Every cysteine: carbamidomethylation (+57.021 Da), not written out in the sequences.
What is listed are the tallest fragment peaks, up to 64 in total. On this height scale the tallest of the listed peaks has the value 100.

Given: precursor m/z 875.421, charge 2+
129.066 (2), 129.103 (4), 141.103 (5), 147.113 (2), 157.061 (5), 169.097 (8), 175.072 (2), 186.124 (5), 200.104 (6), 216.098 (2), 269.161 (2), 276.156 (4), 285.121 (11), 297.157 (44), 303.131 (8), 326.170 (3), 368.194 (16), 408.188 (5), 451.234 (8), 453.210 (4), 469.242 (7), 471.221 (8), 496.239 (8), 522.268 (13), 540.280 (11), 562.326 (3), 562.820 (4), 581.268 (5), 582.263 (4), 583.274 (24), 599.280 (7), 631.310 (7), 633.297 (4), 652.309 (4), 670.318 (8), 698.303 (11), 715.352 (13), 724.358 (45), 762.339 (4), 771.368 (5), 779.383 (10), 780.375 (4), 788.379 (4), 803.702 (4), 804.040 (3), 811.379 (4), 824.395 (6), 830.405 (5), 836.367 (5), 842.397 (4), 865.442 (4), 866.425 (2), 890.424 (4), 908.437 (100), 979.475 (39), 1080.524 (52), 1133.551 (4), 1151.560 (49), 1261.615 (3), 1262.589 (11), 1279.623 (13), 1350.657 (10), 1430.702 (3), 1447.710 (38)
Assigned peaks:
- 147.113: y1
- 276.156: y2
- 496.239: y4
- 583.274: y5
- 698.303: y6
- 811.379: y7
- 908.437: y8
- 979.475: y9
- 1080.524: y10
- 1151.560: y11
- 1279.623: y12
- 1350.657: y13
- 1447.710: y14
- 724.358: y14(2+)
- 175.072: b2
- 303.131: b3
- 471.221: b5
- 599.280: b6
- 670.318: b7
- 771.368: b8
- 842.397: b9
- 129.103: y1-H2O
- 890.424: y8-H2O
- 1133.551: y11-H2O
- 1261.615: y12-H2O
- 1262.589: y12-NH3
- 631.310: y12-H2O(2+)
- 715.352: y14-H2O(2+)
- 779.383: y15-H2O(2+)
- 157.061: b2-H2O
- 285.121: b3-H2O
- 453.210: b5-H2O
- 581.268: b6-H2O
- 652.309: b7-H2O
- 824.395: b9-H2O
- 141.103: PA-CO internal
- 169.097: PA internal
- 200.104: AQ internal
- 216.098: SQ internal
- 297.157: QPA internal
- 326.170: PLD internal
- 368.194: PAQA internal
- 469.242: PAQAT internal
- 540.280: PAQATA internal
Rank 1: SSQPAQATAPLDSGYEK
Match confidence: near certain
Modifications: none | Formula: C74H116N20O29 | Backbone bonds with an ion: 14 of 16 | Order not fixed by the main ion series: G14-Y15

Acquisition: Organism(s): Homo sapiens. Which fragmentation method? HCD.